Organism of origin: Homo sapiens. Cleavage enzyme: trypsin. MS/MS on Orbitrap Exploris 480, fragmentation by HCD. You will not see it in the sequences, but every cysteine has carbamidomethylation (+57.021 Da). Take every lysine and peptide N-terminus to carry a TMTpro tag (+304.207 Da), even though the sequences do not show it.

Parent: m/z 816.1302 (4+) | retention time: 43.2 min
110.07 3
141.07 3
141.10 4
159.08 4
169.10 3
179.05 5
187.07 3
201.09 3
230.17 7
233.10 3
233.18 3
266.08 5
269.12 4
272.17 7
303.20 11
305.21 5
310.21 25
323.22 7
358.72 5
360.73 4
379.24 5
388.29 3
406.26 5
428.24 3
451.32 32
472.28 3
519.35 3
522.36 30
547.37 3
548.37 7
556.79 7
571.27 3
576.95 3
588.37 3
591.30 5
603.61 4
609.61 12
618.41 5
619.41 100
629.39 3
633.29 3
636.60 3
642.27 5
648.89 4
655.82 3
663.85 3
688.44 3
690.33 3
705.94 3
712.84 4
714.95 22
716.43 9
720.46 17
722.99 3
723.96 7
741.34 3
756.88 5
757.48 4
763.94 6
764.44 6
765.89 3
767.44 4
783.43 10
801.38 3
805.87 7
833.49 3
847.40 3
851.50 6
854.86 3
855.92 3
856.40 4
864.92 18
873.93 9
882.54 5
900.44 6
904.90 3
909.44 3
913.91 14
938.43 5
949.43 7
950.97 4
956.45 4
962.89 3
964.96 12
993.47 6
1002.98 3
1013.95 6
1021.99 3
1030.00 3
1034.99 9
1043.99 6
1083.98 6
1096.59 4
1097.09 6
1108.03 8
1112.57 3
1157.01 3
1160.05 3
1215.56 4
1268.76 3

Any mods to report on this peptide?
Yes, it is modified: phosphorylation on S4 and phosphorylation on S7.

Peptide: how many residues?
Number of residues: 23.

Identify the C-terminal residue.
Lysine [K].

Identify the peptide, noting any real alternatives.
RRAS(ph)WAS(ph)ENGETDAEGTQMTPAK [99%]

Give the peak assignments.
int. GT-H2O 141.07
int. PA-CO 141.10
int. GT 159.08
int. PA 169.10
int. GE 187.07
int. AE 201.09
int. MT 233.10
intact tag 305.21
y3++ 310.21
y4++ 360.73
b4-H3PO4++ 379.24
y1 451.32
b5-H3PO4++ 472.28
y2 522.36
b6++ 556.79
b7-H3PO4++ 591.30
y3 619.41
b13+++ 642.27
b8-H3PO4++ 655.82
b9-H3PO4++ 712.84
y4 720.46
b4-H3PO4 757.48
b11-H3PO4++ 805.87
y5-H2O 833.49
y5 851.50
b11++ 854.86
b12-H3PO4++ 856.40
b13-H3PO4++ 913.91
b14-H3PO4++ 949.43
b13++ 962.89
b15-H3PO4++ 1013.95
b6 1112.57
b18-H3PO4++ 1157.01

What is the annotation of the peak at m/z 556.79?
For m/z 556.79, the assignment is b6++: the first 6 residues (RRASWA), charge 2+.

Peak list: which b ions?
b6, b11 and b13.